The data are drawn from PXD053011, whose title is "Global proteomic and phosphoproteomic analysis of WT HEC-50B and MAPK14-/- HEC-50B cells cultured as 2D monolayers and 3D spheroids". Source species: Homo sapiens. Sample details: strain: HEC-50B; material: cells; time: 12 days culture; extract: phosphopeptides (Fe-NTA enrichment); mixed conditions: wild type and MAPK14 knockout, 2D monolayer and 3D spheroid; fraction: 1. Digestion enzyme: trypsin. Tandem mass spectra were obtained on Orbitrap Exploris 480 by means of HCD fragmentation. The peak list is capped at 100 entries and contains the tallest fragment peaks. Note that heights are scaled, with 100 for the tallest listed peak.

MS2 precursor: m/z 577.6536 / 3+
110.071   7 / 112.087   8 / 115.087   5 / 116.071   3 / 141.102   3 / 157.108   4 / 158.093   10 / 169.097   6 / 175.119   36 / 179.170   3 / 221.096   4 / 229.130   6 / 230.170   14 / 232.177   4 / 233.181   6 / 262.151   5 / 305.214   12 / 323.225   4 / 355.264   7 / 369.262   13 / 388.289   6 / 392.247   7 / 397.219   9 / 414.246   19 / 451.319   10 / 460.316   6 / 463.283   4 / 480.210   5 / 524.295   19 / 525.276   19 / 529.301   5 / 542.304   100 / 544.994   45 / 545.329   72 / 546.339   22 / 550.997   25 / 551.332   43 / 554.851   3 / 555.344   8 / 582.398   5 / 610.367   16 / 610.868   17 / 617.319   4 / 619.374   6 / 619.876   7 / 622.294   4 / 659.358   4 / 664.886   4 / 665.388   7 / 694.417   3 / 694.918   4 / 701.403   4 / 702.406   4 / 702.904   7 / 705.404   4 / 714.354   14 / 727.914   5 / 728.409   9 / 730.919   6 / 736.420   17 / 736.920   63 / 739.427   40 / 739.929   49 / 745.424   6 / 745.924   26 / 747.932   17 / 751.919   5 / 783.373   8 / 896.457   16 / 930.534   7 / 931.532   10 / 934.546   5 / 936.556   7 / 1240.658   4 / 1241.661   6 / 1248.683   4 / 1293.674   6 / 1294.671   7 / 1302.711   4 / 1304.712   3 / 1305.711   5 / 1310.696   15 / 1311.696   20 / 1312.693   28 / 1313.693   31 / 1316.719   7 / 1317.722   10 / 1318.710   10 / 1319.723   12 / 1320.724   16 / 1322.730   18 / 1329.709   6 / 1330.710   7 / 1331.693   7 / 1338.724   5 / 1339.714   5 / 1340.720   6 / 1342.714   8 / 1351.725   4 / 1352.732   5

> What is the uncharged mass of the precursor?
A neutral mass of 1729.939 Da follows from (m/z − 1.00728) × 3.

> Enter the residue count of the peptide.
It contains 10 residues.

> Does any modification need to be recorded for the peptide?
Yes, the peptide is modified: a TMTpro tag on the N-terminus, a TMTpro tag on K1 and phosphorylation on S3.

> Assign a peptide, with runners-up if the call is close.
{"(tmtpro)-K(tmtpro)LS(ph)GDQPAAR": "99%"}

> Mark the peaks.
Imm-R-NH3 = 112.087 | y1-H2O = 157.108 | y1-NH3 = 158.093 | y1 = 175.119 | y2-NH3 = 229.130 | cleaved tag = 305.214 | b1^2+ = 369.262 | y4-NH3 = 397.219 | y4 = 414.246 | b3-H3PO4^2+ = 460.316 | y5-NH3 = 525.276 | b4-NH3^2+ = 529.301 | y5 = 542.304 | parent-H3PO4^3+ = 544.994 | parent-H3PO4^3+ M+1 = 545.329 | b5-H3PO4^2+ = 546.339 | b6-H3PO4^2+ = 610.367 | b6-H3PO4^2+ M+1 = 610.868 | b6^2+ = 659.358 | b8-H3PO4^2+ = 694.417 | b8-H3PO4^2+ M+1 = 694.918 | y7 = 714.354 | y8-H3PO4 = 783.373 | y9-H3PO4 = 896.457

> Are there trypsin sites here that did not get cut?
1 altogether: after K1.

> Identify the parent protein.
Treacle protein (TCOF1, Q13428), residues 1348 to 1357.

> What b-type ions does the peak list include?
b1 and b6.